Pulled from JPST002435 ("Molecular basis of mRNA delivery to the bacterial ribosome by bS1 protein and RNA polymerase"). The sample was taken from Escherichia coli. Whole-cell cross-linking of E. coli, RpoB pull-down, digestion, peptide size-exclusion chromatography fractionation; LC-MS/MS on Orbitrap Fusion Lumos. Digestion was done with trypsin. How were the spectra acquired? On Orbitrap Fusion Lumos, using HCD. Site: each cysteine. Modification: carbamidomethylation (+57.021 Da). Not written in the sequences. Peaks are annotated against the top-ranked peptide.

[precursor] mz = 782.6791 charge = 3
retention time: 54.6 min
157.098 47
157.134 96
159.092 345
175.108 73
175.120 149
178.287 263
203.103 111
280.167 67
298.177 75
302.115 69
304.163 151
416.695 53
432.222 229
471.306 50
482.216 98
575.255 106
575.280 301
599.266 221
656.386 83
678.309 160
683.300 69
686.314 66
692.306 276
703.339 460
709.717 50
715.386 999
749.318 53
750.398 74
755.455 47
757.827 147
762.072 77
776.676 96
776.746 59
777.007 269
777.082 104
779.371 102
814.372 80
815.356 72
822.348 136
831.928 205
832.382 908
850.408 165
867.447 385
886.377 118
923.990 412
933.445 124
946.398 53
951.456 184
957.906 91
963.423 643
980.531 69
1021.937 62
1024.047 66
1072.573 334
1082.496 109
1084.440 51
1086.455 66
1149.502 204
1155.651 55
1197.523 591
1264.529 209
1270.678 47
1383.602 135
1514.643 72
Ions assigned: 175.120 = y1 +R; 304.163 = y2 +E; 432.222 = y3 +Q; 575.280 = y4 +E(me); 703.339 = y5 +Q; 832.382 = y6 +E; 416.695 = y6²⁺; 963.423 = y7 +M; 482.216 = y7²⁺; 1149.502 = y8 +W; 575.255 = y8²⁺; 1264.529 = y9 +D; 779.371 = b8; 850.408 = b9 +A; 951.456 = b10 +T; 1082.496 = b11 +M; 1197.523 = b12 +D; 599.266 = b12²⁺; 1383.602 = b13 +W; 692.306 = b13²⁺; 1514.643 = b14 +M; 757.827 = b14²⁺; 822.348 = b15²⁺ +E; 886.377 = b16²⁺ +Q; 957.906 = b17²⁺ +E(me); 1021.937 = b18²⁺ +Q; 1086.455 = b19²⁺ +E; 686.314 = y5-NH3; 814.372 = y6-H2O; 815.356 = y6-NH3; 946.398 = y7-NH3; 933.445 = b10-H2O; 683.300 = b13-H2O²⁺; 776.676 = precursor-H2O³⁺; 777.007 = precursor-NH3³⁺; 302.115 = internal DW; 159.092 = imm. W
Proposed peptides:
1. IGEVHDGAATMDWMEQE(me)QER [fairly confident]
Modifications: methylation on E17; Monoisotopic mass: 2345.0052 Da; Explained intensity: 64%; Cleavages seen: 12 of 19; From protein: Elongation factor G (fusA, P0A6N0); Taxon: Escherichia coli; Measured neutral mass: 2345.015 Da